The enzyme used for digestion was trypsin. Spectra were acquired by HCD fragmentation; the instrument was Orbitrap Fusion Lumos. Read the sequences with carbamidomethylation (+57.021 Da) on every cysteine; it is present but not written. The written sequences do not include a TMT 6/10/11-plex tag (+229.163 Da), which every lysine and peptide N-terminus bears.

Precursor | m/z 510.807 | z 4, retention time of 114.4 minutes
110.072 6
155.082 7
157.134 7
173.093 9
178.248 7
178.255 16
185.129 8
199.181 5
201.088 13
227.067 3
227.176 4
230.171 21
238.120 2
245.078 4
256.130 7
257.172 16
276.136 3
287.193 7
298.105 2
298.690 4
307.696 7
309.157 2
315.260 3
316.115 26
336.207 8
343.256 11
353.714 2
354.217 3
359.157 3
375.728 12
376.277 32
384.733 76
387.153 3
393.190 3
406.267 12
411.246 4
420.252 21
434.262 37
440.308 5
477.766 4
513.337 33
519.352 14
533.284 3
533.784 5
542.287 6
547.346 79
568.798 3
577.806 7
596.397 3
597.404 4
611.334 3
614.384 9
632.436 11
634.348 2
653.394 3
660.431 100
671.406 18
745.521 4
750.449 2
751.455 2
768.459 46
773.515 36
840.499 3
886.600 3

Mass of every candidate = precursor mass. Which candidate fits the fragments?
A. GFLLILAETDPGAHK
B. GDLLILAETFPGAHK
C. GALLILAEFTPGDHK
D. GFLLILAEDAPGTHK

Answer: D
Looking at matched b and y ions, we get 13 for A, 4 for B, 4 for C and 20 for D.

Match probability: 0.99
Labelled peaks:
imm(H)	110.072
int(PG)	155.082
int(LA-CO)	157.134
int(AE-CO)	173.093
int(LA)	185.129
int(LL-CO)	199.181
int(AE)	201.088
int(ED-H2O)	227.067
int(LL)	227.176
whole tag	230.171
int(PGT-H2O)	238.120
int(ED)	245.078
int(PGT)	256.130
y2²⁺	257.172
b1	287.193
int(AED-H2O)	298.105
y3-H2O²⁺	298.690
y3²⁺	307.696
int(AED)	316.115
y4²⁺	336.207
y5-H2O²⁺	375.728
y1	376.277
y5²⁺	384.733
int(AEDA)	387.153
int(PGTH)	393.190
a2	406.267
y6-H2O²⁺	411.246
y6²⁺	420.252
b2	434.262
y7²⁺	477.766
y2	513.337
a3	519.352
y8-H2O²⁺	533.284
y8²⁺	542.287
b3	547.346
y9-H2O²⁺	568.798
y9²⁺	577.806
y3	614.384
a4	632.436
y10²⁺	634.348
y4-H2O	653.394
b4	660.431
y4	671.406
a5	745.521
y5-H2O	750.449
y5	768.459
b5	773.515
b6	886.600